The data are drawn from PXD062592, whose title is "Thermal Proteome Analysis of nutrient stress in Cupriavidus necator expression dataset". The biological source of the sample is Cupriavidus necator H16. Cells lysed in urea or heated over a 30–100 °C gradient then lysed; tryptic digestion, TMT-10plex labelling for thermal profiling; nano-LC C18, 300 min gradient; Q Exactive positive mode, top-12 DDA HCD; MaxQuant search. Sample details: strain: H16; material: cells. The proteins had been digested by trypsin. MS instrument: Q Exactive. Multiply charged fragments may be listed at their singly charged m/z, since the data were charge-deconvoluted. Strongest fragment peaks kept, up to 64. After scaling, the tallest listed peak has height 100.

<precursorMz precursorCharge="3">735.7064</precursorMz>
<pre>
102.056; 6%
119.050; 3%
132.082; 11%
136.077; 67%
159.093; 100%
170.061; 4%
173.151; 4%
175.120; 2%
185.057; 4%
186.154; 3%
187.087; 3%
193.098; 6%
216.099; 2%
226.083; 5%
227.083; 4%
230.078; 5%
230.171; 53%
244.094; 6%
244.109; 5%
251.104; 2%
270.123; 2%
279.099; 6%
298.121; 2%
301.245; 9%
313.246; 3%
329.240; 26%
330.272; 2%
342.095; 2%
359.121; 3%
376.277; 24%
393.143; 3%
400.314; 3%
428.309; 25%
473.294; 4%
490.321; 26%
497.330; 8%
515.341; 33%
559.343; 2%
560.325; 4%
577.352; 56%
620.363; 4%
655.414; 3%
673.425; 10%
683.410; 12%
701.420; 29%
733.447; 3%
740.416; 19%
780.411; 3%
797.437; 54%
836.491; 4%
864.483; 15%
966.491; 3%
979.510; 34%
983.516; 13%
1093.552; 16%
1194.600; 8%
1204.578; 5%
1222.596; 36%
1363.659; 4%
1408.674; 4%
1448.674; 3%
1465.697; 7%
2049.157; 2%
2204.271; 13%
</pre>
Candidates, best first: {"[TMT6plex]-VVSWYDNEWGYSNK[TMT6plex]": "almost certain"}
Modified residues: a TMT 6/10/11-plex tag on the N-terminus and a TMT 6/10/11-plex tag on K14 | Calculated monoisotopic mass: 2204.0944 Da | Intensity explained: 90% | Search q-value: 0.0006 | Species: Cupriavidus necator | Order not fixed by the main ion series: none
Matched peaks:
mz,ion
102.056,imm. E
136.077,imm. Y
159.093,imm. W
216.099,internal-NE-CO
226.083,internal-NE-H2O
230.078,internal-DN
230.171,whole tag
244.094,internal-NE
244.109,internal-WG
251.104,internal-YS
279.099,internal-YD
301.245,a(1)
329.240,b(1)
359.121,internal-DNE
376.277,y(1)
393.143,internal-YDN
400.314,a(2)
428.309,b(2)
473.294,y(2)-NH3
490.321,y(2)
497.330,b(3)-H2O
515.341,b(3)
559.343,y(3)-H2O
560.325,y(3)-NH3
577.352,y(3)
673.425,a(4)
683.410,b(4)-H2O
701.420,b(4)
740.416,y(4)
780.411,y(5)-NH3
797.437,y(5)
836.491,a(5)
864.483,b(5)
966.491,y(6)-NH3
979.510,b(6)
983.516,y(6)
1093.552,b(7)
1194.600,a(8)
1204.578,b(8)-H2O
1222.596,b(8)
1408.674,b(9)
1448.674,b(10)-NH3
1465.697,b(10)